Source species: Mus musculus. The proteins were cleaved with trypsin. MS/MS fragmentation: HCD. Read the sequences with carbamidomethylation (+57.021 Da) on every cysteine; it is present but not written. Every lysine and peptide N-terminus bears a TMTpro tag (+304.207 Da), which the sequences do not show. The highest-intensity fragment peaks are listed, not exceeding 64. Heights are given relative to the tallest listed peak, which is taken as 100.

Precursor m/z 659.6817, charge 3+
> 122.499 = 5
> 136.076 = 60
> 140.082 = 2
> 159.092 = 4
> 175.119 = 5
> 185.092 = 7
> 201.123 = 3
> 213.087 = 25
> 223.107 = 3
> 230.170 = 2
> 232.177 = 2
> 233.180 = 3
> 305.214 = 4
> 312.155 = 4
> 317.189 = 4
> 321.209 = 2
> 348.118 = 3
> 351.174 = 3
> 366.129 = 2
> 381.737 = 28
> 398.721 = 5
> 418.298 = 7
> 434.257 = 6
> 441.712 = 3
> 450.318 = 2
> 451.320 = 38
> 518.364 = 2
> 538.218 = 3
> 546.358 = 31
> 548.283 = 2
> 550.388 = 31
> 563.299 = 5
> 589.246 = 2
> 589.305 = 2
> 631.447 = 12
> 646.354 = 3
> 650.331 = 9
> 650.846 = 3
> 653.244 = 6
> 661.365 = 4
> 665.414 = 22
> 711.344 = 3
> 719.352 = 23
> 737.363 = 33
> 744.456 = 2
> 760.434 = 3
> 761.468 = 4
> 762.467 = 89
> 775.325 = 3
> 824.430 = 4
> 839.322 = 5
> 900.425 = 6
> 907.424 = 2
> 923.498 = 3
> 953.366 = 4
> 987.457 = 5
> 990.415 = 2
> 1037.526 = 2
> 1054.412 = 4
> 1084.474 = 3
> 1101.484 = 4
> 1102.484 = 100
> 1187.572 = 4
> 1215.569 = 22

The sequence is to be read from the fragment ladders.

The precursor is at m/z 659.6817, its charge is 3+, and its neutral mass is 1976.023 Da.

y series read C-terminus first; origin at water plus a proton (19.018):
y1 451.320: +432.302 = K(+304.21)
y2 550.388: +99.068 = V
y3 665.414: +115.026 = D
y4 762.467: +97.053 = P
Step from the final y ion to the whole peptide (MH+): 1214.56 = an unassigned stretch

For the b series, read from the N-terminus and start from a proton (1.007):
b1 434.257: +433.250 = E with the terminal +304.21
b2 563.299: +129.042 = E
b3 650.331: +87.032 = S
b4 737.363: +87.032 = S
b5 900.425: +163.062 = Y
b6 987.457: +87.032 = S
b7 1102.484: +115.027 = D
b8 1215.569: +113.085 = L/I

EESSYSDIPDVK, calculated mass 1976.024 Da, is the peptide that was matched. The ladders do not distinguish L from I.

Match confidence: 0.99
Ions assigned: {"451.320": "y1", "550.388": "y2", "665.414": "y3", "762.467": "y4", "381.737": "y4^2+", "434.257": "b1", "563.299": "b2", "650.331": "b3", "737.363": "b4", "900.425": "b5", "987.457": "b6", "1102.484": "b7", "1215.569": "b8", "744.456": "y4-18", "719.352": "b4-18", "1084.474": "b7-18", "1187.572": "a8", "185.092": "int PD-28", "213.087": "int PD", "312.155": "int PDV", "348.118": "int YSD-18", "366.129": "int YSD", "136.076": "imm. Y", "305.214": "whole tag"}